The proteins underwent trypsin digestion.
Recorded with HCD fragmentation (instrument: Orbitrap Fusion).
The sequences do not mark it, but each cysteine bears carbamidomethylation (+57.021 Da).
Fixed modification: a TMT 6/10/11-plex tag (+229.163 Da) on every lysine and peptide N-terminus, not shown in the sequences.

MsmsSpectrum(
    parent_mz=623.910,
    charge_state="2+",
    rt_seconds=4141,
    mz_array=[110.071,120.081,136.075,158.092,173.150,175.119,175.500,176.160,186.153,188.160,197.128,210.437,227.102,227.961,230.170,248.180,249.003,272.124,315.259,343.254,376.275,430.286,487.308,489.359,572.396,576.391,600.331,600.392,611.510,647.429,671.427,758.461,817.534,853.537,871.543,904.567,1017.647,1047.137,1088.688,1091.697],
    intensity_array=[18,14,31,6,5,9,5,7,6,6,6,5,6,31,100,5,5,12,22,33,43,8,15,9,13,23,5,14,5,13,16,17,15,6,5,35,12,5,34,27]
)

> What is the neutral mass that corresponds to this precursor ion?
Subtract 1.00728 from the m/z and multiply the result by 2: 1245.805 Da.

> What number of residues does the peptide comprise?
Its length is 8 residues.

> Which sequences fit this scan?
LSGLASLK
Posterior probability: 99%

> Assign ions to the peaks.
230.170 is tag ion; 376.275 is y1; 904.567 is y7; 343.254 is b1; 576.391 is y3; 315.259 is a1; 758.461 is b6; 671.427 is b5; 487.308 is b3; 817.534 is y6; 600.392 is b4; 572.396 is a4; 647.429 is y4; 489.359 is y2; 430.286 is b2; 853.537 is b7-H2O; 871.543 is b7

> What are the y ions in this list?
y1, y2, y3, y4, y6 and y7.

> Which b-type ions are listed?
b1, b2, b3, b4, b5, b6 and b7.

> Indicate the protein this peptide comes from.
Ectodermal, isoform F (ect, X2JAX9), residues 455 to 462 (shared; other genes: 1).

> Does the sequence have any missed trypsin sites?
No missed sites.